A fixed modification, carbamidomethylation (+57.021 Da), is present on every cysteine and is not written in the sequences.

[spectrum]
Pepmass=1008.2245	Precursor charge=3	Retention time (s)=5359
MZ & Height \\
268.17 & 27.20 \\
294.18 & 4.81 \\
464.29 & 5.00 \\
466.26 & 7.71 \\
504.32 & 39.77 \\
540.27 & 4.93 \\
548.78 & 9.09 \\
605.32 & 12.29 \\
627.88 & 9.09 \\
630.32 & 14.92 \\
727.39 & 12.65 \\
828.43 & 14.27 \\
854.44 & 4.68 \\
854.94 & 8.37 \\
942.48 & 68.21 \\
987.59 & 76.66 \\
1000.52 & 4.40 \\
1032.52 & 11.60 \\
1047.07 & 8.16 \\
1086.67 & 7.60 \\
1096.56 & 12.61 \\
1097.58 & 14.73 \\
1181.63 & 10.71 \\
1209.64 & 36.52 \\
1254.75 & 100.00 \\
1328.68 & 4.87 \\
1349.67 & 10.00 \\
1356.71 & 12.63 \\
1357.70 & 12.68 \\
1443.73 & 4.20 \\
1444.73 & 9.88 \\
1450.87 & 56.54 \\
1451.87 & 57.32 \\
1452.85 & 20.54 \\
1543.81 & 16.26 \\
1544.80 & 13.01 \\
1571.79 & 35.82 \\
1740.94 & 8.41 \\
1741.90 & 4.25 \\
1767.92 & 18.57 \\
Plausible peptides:
1) ALREWATNPGLFSQPVPAVPVSSIPLFK as its M+1 isotope (probable)
Chemical formula: C143H221N35O37; Matched intensity: 82%; Bond coverage: 13 of 27; Protein match: NGFI-A-binding protein 2 (NAB2, Q15742); Order taken from the database: A1-A6, P9-G10, P15-V16, P17-A18, P20-I24, P25-L26, F27-K28
Assignments:
294.18,y2
504.32,y4
987.59,y9
1086.67,y10
1254.75,y12
627.88,y12++
1450.87,y14
727.39,b6
828.43,b7
942.48,b8
1096.56,b10
548.78,b10++
1209.64,b11
605.32,b11++
1356.71,b12
1443.73,b13
1571.79,b14
1767.92,b16
540.27,b10-NH3++
268.17,PGL internal
464.29,PVPAV internal
630.32,PGLFSQ internal
1357.70,b12 M+1
1444.73,b13 M+1
1451.87,y14 M+1

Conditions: Material from Homo sapiens was analysed. Experimental condition: strain: U2OS; treatment: hydroxyurea; time: 24 h; extract: His10-SUMO-2 conjugate purification (denaturing). Peptides were produced with trypsin as the protease. Note that fragmentation was by HCD.